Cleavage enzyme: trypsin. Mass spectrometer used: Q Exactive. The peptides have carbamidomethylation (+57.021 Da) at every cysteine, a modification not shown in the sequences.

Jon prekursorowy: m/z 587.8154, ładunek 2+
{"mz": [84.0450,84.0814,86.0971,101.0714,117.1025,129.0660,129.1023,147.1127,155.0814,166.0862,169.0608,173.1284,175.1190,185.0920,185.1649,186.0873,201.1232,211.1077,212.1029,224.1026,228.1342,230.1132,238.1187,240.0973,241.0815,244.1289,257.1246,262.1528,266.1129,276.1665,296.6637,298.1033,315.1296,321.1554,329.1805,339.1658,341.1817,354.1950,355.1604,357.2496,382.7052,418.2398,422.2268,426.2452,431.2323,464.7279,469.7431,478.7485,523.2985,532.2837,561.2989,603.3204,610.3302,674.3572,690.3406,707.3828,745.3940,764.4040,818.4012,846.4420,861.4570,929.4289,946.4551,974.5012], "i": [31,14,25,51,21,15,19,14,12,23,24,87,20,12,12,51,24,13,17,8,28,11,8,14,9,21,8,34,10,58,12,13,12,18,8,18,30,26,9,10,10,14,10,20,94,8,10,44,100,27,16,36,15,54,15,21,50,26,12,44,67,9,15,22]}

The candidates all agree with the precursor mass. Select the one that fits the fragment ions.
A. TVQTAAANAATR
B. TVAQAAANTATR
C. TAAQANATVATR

Chosen: A (TVQTAAANAATR). The b and y ions that match come to 11 for A, 4 for B and 3 for C.

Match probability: 99%
Peak labels: 84.0450 (Q-NH3 immonium) | 101.0714 (Q immonium) | 173.1284 (a2) | 175.1190 (y1) | 201.1232 (b2) | 244.1289 (internal TAA) | 257.1246 (internal AAN) | 276.1665 (y2) | 329.1805 (b3) | 418.2398 (y4) | 478.7485 (y10-H2O^2) | 532.2837 (y5) | 603.3204 (y6) | 674.3572 (y7) | 745.3940 (y8) | 846.4420 (y9) | 974.5012 (y10)